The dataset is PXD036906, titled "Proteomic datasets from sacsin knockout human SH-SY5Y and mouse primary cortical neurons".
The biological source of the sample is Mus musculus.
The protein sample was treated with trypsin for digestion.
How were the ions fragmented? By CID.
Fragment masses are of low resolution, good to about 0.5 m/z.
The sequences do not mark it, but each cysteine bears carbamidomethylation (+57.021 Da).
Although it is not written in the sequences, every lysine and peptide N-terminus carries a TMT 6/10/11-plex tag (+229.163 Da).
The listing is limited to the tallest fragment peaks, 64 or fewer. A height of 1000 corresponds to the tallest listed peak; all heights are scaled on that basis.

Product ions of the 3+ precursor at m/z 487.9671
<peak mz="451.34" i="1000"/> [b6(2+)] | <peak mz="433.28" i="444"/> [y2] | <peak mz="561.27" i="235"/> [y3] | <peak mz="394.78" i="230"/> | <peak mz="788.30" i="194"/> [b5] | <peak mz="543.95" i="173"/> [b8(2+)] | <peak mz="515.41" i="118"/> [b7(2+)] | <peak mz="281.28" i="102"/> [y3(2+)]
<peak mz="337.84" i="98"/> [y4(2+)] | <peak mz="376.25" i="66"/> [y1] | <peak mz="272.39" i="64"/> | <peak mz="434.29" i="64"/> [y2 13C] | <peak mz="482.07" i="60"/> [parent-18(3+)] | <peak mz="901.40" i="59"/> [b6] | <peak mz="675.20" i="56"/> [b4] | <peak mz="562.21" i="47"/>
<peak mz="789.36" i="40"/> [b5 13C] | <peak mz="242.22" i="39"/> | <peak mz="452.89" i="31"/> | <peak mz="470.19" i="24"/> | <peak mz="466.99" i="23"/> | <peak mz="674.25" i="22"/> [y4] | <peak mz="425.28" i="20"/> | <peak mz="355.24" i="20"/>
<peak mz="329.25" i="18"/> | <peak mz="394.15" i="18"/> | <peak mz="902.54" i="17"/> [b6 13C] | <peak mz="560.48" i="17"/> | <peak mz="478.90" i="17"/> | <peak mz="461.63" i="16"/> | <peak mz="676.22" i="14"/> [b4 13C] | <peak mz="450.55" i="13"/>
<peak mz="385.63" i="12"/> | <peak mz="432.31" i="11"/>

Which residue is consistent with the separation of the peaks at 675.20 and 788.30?
A residue mass of 113.08, that of leucine or isoleucine (L/I), matches the observed gap of 113.10.

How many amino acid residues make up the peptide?
Its length is 9 residues.

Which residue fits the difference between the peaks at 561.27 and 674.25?
The gap amounts to 112.98; the matching residue is leucine or isoleucine (L/I) at residue mass 113.08.

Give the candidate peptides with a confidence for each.
CATILLQGK
Confidence: high
Other candidates: none

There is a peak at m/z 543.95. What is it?
m/z 543.95, ion b8(2+), the first 8 residues (CATILLQG), charge 2+.

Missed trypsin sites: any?
Missed cleavages: none.